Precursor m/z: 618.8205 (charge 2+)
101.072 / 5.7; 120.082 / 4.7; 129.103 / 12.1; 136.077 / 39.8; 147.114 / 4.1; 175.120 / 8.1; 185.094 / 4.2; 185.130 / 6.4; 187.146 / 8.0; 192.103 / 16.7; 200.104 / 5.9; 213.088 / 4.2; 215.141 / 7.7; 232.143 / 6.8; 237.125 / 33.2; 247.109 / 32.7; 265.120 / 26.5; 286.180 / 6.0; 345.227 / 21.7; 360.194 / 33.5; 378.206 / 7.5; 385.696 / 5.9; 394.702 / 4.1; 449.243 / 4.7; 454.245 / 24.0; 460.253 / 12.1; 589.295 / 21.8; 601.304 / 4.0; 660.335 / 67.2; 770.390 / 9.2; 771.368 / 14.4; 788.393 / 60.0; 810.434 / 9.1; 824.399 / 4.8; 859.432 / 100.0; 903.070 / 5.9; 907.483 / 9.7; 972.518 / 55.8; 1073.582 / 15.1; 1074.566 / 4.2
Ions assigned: 175.120 -> y1, 232.143 -> y2, 345.227 -> y3, 460.253 -> y4, 589.295 -> y5, 660.335 -> y6, 788.393 -> y7, 394.702 -> y7(2+), 859.432 -> y8, 972.518 -> y9, 265.120 -> b2, 378.206 -> b3, 449.243 -> b4, 770.390 -> y7-H2O, 771.368 -> y7-NH3, 385.696 -> y7-H2O(2+), 247.109 -> b2-H2O, 360.194 -> b3-H2O, 237.125 -> a2, 185.130 -> internal LA, 187.146 -> internal TL-CO, 200.104 -> internal AQ, 215.141 -> internal TL, 286.180 -> internal TLA, 101.072 -> imm(Q), 136.077 -> imm(Y)
Best match: YTLAQAEDLGR
Certainty: 0.99
Modifications: none
Calculated mass: 1235.6146 Da
Bonds covered: 9 of 10
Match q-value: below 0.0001
Source protein: Methyltransferase (C3Y92_09650, A0A4V0YQU0)
Location: 165-175

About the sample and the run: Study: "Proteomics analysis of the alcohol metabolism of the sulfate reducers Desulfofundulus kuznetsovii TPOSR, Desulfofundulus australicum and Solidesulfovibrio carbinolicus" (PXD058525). Conditions of this sample: material: cells; genotype: wild type; treatment: electron donor: ethanol; dose: 20 mM; medium: sulfate basal medium with cobalt and vitamin B12; time: mid-exponential phase. The sample was digested using trypsin. The spectra come from Orbitrap Exploris 480, and fragmentation was by HCD.